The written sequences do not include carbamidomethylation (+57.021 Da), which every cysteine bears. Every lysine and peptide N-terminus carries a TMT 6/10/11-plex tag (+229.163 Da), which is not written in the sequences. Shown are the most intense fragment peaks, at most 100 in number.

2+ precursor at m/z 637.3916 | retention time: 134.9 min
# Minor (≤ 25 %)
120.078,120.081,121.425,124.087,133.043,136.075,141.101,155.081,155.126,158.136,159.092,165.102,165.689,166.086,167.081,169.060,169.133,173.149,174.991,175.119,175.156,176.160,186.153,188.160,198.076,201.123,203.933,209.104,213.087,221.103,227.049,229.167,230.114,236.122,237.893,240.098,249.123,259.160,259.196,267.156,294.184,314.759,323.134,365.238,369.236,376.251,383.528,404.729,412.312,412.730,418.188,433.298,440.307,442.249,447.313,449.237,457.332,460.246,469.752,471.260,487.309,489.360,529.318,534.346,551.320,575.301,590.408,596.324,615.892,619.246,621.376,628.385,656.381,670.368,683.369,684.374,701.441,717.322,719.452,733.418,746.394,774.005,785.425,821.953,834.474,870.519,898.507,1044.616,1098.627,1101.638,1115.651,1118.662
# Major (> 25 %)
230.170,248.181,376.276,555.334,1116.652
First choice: PLDETLK
Match confidence: probable, 95%
Lower-ranked matches: n/a
Elemental formula: C52[13C]8H102N10[15N]2O17 | Monoisotopic mass: 1272.7695 Da | Mass error: -0.7 ppm | Cleavages seen: 5 of 6 | Species: Homo sapiens | Precursor neutral mass: 1272.769 Da | Order taken from the database: P1-L2
Assigned peaks:
376.276: y1
489.360: y2
590.408: y3
719.452: y4
834.474: y5
440.307: b2
555.334: b3
684.374: b4
785.425: b5
898.507: b6
701.441: y4-H2O
412.312: a2
656.381: a4
870.519: a6
628.385: prec-H2O++
230.170: intact tag

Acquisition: The sample comes from Homo sapiens. Protein digestion was performed with trypsin. The instrument was Q Exactive, and the fragmentation method was HCD.